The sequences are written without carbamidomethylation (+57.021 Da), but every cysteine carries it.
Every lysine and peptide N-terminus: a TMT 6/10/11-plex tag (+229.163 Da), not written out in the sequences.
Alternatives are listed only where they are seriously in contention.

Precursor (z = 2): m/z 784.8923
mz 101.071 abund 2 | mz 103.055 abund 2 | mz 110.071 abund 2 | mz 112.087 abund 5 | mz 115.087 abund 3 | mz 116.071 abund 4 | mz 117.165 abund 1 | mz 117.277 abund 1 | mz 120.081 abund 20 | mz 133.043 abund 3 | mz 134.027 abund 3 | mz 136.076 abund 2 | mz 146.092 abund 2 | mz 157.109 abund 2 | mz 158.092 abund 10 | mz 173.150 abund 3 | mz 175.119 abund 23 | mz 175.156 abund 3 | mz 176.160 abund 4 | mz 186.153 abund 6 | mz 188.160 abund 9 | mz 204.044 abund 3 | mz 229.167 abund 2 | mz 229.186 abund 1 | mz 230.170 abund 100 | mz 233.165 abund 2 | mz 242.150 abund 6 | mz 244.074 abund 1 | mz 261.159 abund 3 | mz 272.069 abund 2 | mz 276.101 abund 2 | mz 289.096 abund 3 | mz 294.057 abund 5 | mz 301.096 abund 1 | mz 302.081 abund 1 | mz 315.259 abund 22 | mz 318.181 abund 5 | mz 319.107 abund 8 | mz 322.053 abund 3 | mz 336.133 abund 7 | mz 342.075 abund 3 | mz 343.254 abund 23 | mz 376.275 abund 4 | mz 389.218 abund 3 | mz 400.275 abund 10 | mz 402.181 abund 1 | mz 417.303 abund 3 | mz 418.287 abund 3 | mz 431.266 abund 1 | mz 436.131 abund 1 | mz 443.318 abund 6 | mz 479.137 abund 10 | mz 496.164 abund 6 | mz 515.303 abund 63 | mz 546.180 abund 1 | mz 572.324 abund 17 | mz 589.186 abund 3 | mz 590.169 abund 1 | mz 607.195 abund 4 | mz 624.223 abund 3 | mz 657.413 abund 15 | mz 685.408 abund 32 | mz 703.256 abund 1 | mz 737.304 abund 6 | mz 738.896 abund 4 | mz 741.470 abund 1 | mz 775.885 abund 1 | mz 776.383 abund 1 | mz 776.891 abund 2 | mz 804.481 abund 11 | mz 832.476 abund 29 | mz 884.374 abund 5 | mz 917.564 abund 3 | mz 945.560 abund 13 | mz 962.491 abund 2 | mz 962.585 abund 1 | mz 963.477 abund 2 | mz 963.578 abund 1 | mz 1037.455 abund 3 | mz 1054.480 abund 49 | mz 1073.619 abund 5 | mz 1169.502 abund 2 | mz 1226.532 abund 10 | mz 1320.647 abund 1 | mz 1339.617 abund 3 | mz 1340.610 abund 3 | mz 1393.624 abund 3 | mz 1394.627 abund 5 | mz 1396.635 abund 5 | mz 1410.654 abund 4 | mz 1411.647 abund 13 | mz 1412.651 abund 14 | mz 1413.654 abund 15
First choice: LGDGLFLQ[Deamidated]CCR (possible, 50%); else LGDGLFLQCCR[Deamidated] (possible, 40%)
Protein match: Isocitrate dehydrogenase [NAD] subunit gamma 1, mitochondrial (Idh3g, P70404); Location: 227-237; Precursor neutral mass: 1567.770 Da
Ion assignments for the first candidate:
230.170	cleaved tag
515.303	b3
1054.480	y8
685.408	b5
832.476	b6
343.254	b1
175.119	y1
315.259	a1
120.081	imm F
572.324	b4
657.413	a5
945.560	b7
804.481	a6
1226.532	y10
158.092	y1-NH3
400.275	b2
737.304	y5
318.181	int. GLF
112.087	imm R-NH3
884.374	y6
607.195	y4-NH3
624.223	y4
261.159	int. LF
1037.455	y8-NH3
917.564	a7
133.043	imm C(cam)
157.109	y1-H2O
776.891	prec-NH3²⁺ 13C
1169.502	y9
233.165	int. LF-CO
431.266	int. GLFL
776.383	prec-NH3²⁺
775.885	prec-H2O²⁺

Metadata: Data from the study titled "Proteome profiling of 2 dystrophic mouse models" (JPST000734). This one is from Mus musculus. Proteome profiling of tibialis anterior muscle from wild-type C57BL/6 mice and two dystrophin-deficient Duchenne muscular dystrophy models (mdx and mdx52) at three ages, with three mice per group. Each age was analysed as one TMT10 set containing all three genotypes, then fractionated by peptide isoelectric focusing. Digestion enzyme: trypsin. Instrument: Q Exactive, HCD.